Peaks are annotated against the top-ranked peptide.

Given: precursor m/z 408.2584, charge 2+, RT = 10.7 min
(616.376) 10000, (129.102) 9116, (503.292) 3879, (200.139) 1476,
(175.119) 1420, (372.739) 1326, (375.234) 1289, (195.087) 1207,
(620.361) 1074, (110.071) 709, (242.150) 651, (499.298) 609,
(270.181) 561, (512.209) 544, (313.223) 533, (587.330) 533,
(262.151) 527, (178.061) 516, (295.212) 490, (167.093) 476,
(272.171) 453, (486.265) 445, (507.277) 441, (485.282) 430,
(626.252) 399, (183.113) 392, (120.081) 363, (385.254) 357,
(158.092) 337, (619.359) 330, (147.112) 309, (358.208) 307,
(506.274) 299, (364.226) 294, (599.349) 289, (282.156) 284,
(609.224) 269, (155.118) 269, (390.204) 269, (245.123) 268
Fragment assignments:
y1 +R 175.119
y2 +S 262.151
y3 +I 375.234
y4 +Q 503.292
y5 +L 616.376
y6^2+ +K 372.739
b2 +AK 200.139
b3 +L 313.223
y1-NH3 158.092
y2-NH3 245.123
y3-NH3 358.208
y4-H2O 485.282
y4-NH3 486.265
y5-NH3 599.349
y6-NH3^2+ 364.226
b2-NH3 183.113
b3-H2O 295.212
internal LQ 242.150
Best match: AKLQISR, 99%
Modifications: none; Formula: C35H66N12O10; Calculated mass: 814.5025 Da; Precursor error: -0.3 ppm; Share of listed intensity explained: 56%; Bonds covered: 6 of 6; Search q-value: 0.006; Species: Homo sapiens; Precursor neutral mass: 814.502 Da; Residues whose order the peaks leave open: none

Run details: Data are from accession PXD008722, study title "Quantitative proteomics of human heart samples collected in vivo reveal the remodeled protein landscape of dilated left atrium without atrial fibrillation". Sample: Homo sapiens. Experimental condition: material: right atrium biopsy; clinical group: mitral valve regurgitation; fraction: 8. Proteolytic enzyme: trypsin. The instrument was Q Exactive, and the fragmentation method was HCD.